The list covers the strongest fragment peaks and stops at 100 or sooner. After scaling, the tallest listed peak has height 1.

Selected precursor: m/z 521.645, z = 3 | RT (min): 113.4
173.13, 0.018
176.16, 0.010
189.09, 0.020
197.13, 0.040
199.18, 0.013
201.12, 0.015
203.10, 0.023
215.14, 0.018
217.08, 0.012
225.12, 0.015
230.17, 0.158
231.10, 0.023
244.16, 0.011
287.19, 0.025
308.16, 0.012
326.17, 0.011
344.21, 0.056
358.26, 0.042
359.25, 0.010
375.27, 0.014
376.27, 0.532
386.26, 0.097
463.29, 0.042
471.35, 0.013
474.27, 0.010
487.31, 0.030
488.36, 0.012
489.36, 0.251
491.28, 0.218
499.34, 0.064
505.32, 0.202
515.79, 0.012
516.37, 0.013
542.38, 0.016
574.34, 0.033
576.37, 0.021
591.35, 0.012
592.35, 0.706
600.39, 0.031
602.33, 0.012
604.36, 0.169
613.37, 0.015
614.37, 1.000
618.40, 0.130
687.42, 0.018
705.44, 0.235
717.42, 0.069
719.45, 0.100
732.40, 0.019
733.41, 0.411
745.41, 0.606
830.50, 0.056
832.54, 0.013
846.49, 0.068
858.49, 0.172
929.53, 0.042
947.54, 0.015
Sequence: (tmt)-GVIDMIISEK(tmt) (99%)
Mods: a TMT 6/10/11-plex tag on the N-terminus and a TMT 6/10/11-plex tag on K10
Elemental formula: C64[13C]8H125N13[15N]2O20S
Theoretical neutral mass: 1561.9155 Da
Matched intensity: 70%
Bond coverage: 9 of 9
Stretches of unproven order: none
Matched peaks:
| m/z | ion |
|---|---|
| 173.13 | int IS-CO |
| 189.09 | int SE-CO |
| 201.12 | int IS |
| 217.08 | int SE |
| 230.17 | intact tag |
| 244.16 | y2-H2O++ |
| 287.19 | b1 |
| 344.21 | y4-H2O++ |
| 358.26 | a2 |
| 359.25 | y1-NH3 |
| 376.27 | y1 |
| 386.26 | b2 |
| 471.35 | a3 |
| 487.31 | y2-H2O |
| 499.34 | b3 |
| 505.32 | y2 |
| 574.34 | y3-H2O |
| 592.35 | y3 |
| 614.37 | b4 |
| 687.42 | y4-H2O |
| 705.44 | y4 |
| 717.42 | a5 |
| 745.41 | b5 |
| 830.50 | a6 |
| 858.49 | b6 |

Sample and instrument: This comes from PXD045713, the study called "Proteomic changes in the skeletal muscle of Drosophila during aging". Species of origin: Drosophila melanogaster. The sample: run type: fraction series; strain: w1118; material: thorax (skeletal muscle), male; mixed conditions: age 1 week and 8 weeks; fraction: 2. The protease here was trypsin. For these measurements the instrument was Orbitrap Fusion and fragmentation was done by HCD.